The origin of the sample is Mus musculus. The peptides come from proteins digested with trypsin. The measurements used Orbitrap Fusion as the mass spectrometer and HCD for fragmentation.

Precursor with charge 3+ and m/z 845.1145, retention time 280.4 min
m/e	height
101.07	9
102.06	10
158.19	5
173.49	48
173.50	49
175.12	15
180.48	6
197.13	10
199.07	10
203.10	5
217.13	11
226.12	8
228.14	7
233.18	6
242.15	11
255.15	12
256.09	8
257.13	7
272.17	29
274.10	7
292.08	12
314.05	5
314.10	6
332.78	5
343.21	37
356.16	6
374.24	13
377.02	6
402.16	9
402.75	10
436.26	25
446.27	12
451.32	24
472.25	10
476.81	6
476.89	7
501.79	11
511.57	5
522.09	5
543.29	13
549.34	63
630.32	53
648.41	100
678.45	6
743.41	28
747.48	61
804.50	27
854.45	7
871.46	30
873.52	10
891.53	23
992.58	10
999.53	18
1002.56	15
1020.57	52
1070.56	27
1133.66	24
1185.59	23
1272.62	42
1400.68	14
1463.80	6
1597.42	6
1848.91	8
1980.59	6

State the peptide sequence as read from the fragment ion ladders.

The precursor sits at m/z 845.1145 with charge 3+, so the neutral mass is 2532.322 Da.

y ladder (C-terminus first), start = water + proton (19.018):
y1 175.12: +156.10 = R
y2 272.17: +97.05 = P
y3 343.21: +71.04 = A
y4 472.25: +129.04 = E
y5 543.29: +71.04 = A
y6 630.32: +87.03 = S
y7 743.41: +113.09 = L/I
y8 871.46: +128.05 = Q
y9 999.53: +128.07 = Q
y10 1070.56: +71.03 = A
y11 1185.59: +115.03 = D
y12 1272.62: +87.03 = S
y13 1400.68: +128.06 = Q
How far from the last y ion to MH+? 1132.65 = residues not identified by this step

The b series is read from the N-terminus and starts from a proton (1.007):
b1 436.26: +435.25 = M with the terminal +304.21
b2 549.34: +113.08 = L/I
b3 648.41: +99.07 = V
b4 747.48: +99.07 = V
b5 804.50: +57.02 = G
b6 891.53: +87.03 = S
b7 1020.57: +129.04 = E
b8 1133.66: +113.09 = L/I

Peptide: (+304.21)-MLVVGSELQSDAQQLSAEAPR | calculated mass: 2532.318 Da. The mass differences alone cannot distinguish L from I.

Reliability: high
Ion assignments: 175.12 [y(1)], 272.17 [y(2)], 343.21 [y(3)], 472.25 [y(4)], 543.29 [y(5)], 630.32 [y(6)], 743.41 [y(7)], 871.46 [y(8)], 999.53 [y(9)], 1070.56 [y(10)], 1185.59 [y(11)], 1272.62 [y(12)], 1400.68 [y(13)], 436.26 [b(1)], 549.34 [b(2)], 648.41 [b(3)], 747.48 [b(4)], 804.50 [b(5)], 891.53 [b(6)], 1020.57 [b(7)], 1133.66 [b(8)], 255.15 [y(2)-NH3], 873.52 [b(6)-H2O], 1002.56 [b(7)-H2O], 992.58 [a(7)], 242.15 [internal-LQ], 256.09 [internal-GSE-H2O], 257.13 [internal-QQ], 274.10 [internal-GSE], 402.16 [internal-QSDA], 101.07 [Imm-Q], 102.06 [Imm-E]